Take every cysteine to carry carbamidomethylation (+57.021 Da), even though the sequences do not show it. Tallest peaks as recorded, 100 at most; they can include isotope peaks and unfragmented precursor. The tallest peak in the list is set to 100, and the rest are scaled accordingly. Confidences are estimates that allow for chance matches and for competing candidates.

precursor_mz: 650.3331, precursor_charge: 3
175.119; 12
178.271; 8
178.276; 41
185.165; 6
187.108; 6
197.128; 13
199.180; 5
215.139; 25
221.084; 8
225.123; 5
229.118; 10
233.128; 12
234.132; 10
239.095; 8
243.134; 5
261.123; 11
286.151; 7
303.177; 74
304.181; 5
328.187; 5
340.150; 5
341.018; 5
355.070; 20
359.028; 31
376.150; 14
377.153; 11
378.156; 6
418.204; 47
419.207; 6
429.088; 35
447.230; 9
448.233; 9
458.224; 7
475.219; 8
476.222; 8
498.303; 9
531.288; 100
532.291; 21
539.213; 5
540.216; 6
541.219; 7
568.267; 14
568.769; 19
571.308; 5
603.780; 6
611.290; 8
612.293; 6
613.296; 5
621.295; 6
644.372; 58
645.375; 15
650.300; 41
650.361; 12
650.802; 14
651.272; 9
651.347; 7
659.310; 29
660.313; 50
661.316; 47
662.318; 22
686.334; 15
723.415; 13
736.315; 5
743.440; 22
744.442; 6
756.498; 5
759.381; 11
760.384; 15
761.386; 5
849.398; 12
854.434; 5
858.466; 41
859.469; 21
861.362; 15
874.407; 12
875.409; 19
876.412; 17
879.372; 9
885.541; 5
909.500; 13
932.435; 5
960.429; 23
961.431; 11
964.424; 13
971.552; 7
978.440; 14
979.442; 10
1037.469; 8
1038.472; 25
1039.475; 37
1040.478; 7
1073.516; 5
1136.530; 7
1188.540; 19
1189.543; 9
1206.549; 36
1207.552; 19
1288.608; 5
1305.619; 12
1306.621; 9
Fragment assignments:
| m/z | ion |
|---|---|
| 175.119 | y_1 |
| 303.177 | y_2 |
| 418.204 | y_3 |
| 531.288 | y_4 |
| 644.372 | y_5 |
| 743.440 | y_6 |
| 858.466 | y_7 |
| 971.552 | y_8 |
| 243.134 | b_2 |
| 879.372 | b_7 |
| 978.440 | b_8 |
| 1206.549 | b_10 |
| 603.780 | b_10++ |
| 1305.619 | b_11 |
| 286.151 | y_2-NH3 |
| 225.123 | b_2-H2O |
| 340.150 | b_3-H2O |
| 861.362 | b_7-H2O |
| 960.429 | b_8-H2O |
| 1073.516 | b_9-H2O |
| 1188.540 | b_10-H2O |
| 215.139 | a_2 |
| 229.118 | internal ID |
| 328.187 | internal DVL |
| 458.224 | internal KDDV |
| 304.181 | y_2 13C |
| 419.207 | y_3 13C |
| 532.291 | y_4 13C |
| 645.375 | y_5 13C |
| 744.442 | y_6 13C |
| 859.469 | y_7 13C |
| 961.431 | b_8-H2O 13C |
| 979.442 | b_8 13C |
| 1189.543 | b_10-H2O 13C |
| 1207.552 | b_10 13C |
| 1306.621 | b_11 13C |
Assignment: EIDYKDDVLDVILN(+0.98)QR
Assignment confidence: 98%
Theoretical neutral mass: 1947.9789 Da
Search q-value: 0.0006
Protein's organism: Saccharomyces cerevisiae
Order not shown by the fragments: E1-I2, D3-D7

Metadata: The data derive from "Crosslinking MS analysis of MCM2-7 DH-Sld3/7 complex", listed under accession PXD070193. Sample species: Saccharomyces cerevisiae. Sample conditions: run type: fraction series; material: purified MCM2-7 double hexamer-Sld3/Sld7 protein complex; treatment: BS3 crosslinking; dose: 5 mM BS3; extract: tryptic peptides, size exclusion enriched crosslinked peptides; fraction: SEC fraction 9. Digestion of the proteins employed trypsin. The instrument used was Orbitrap Fusion Lumos.